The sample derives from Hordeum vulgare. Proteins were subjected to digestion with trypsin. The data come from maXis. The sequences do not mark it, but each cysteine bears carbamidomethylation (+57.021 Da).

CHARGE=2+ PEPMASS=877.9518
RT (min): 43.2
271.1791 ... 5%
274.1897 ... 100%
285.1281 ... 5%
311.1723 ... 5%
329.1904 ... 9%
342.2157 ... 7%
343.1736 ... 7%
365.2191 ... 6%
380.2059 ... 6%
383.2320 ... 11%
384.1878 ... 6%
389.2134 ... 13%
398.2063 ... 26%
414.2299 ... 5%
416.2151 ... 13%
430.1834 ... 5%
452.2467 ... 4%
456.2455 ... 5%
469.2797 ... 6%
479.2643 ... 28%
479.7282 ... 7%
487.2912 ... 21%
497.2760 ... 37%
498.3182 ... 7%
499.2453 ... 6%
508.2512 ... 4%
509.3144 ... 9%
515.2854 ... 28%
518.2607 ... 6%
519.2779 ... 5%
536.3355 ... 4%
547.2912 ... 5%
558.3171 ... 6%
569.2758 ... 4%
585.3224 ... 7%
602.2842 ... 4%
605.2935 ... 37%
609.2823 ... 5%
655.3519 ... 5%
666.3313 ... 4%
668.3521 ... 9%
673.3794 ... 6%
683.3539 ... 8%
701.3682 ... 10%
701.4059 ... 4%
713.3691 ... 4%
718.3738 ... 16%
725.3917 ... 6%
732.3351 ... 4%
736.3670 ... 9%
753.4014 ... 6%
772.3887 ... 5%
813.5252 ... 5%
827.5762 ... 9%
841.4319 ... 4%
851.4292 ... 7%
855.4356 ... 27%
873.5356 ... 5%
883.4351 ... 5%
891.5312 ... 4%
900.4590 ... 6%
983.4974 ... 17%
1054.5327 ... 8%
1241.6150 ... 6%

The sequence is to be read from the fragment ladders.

Precursor: m/z 877.9518; charge: 2+; neutral mass: 1753.889 Da.

y ladder, read from the C-terminal end, beginning with water plus a proton (19.018):
y2 274.1897: +255.1719 = a gap (could be R + V, in either order)
y3 389.2134: +115.0237 = D
y4 518.2607: +129.0473 = E
y5 605.2935: +87.0328 = S
y6 718.3738: +113.0803 = L/I
y7 855.4356: +137.0618 = H
y8 983.4974: +128.0618 = Q
y9 1054.5327: +71.0353 = A
Spacing between the final y ion and MH+: 700.36 = a gap, left open

b-ion ladder, read starting at the N-terminus, from a single proton (1.007):
b ion 416.2151: +415.2078 = a gap, left open
b ion 515.2854: +99.0703 = V
b ion 701.3682: +186.0828 = W
b ion 772.3887: +71.0205 = A
b ion 900.4590: +128.0703 = Q

That gives {415.2078}VWAQHLSED{255.1719}; these steps do not settle the rest. L is written for L/I.

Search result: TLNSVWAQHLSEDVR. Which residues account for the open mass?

TLNS weighs 415.207, for the gap of 415.2078.
VR weighs 255.170, for the gap of 255.1719.
Total: 1753.875 Da calculated, 1753.889 Da from the precursor.

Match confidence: confident
Annotated peaks:
ion	m/z
y2	274.1897
b5-H2O	497.2760
y5	605.2935
b5	515.2854
y7	855.4356
b4-H2O	398.2063
a5	487.2912
y8	983.4974
y6	718.3738
y3	389.2134
b4	416.2151
b6	701.3682
y9	1054.5327
b6-H2O	683.3539
b8	900.4590
y4	518.2607
b7	772.3887
b8-NH3	883.4351
b3-H2O	311.1723